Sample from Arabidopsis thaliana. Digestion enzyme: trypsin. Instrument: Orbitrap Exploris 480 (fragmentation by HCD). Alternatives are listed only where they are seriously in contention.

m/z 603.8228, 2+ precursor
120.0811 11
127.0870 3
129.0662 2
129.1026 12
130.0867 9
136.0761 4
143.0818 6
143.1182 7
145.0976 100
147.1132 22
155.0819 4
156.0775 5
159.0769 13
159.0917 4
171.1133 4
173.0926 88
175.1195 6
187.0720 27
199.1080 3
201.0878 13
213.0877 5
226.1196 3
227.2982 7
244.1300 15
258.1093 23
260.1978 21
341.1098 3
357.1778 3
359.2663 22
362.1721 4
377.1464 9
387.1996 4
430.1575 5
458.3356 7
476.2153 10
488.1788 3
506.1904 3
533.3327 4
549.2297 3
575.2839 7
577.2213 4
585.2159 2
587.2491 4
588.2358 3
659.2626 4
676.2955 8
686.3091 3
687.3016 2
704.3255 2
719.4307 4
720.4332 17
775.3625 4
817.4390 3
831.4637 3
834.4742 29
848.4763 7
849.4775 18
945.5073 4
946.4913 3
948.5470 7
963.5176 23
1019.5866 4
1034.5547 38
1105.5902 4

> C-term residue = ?
K = lysine.

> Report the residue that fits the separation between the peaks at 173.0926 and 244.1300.
The residue mass of alanine (A) is 71.0371, which matches the gap of 71.0374.

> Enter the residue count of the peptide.
Its length is 11 residues.

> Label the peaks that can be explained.
147.1132: y1 +K, 260.1978: y2 +L, 359.2663: y3 +V, 458.3356: y4 +V, 720.4332: y6 +DF, 834.4742: y7 +N, 963.5176: y8 +E, 1034.5547: y9 +A, 1105.5902: y10 +A, 173.0926: b2 +TA, 244.1300: b3 +A, 129.1026: y1-H2O, 130.0867: y1-NH3, 945.5073: y8-H2O, 946.4913: y8-NH3, 155.0819: b2-H2O, 226.1196: b3-H2O, 585.2159: b6-NH3, 145.0976: a2, 143.0818: int(AA), 201.0878: int(AE), 362.1721: int(DFV), 377.1464: int(NDF), 430.1575: int(AEND), 476.2153: int(NDFV), 506.1904: int(ENDF), 120.0811: immonium F

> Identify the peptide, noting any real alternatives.
TAAENDFVVLK
P(correct): 99%
Competing matches: none

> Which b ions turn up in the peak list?
b2 and b3.

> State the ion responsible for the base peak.
mz=145.0976; ion=a2; description=the first 2 residues (TA), charge 1+, minus CO

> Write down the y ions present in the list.
y1, y2, y3, y4, y6, y7, y8, y9 and y10.

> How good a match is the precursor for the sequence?
The expected m/z is 603.8219, making the error +1.5 ppm.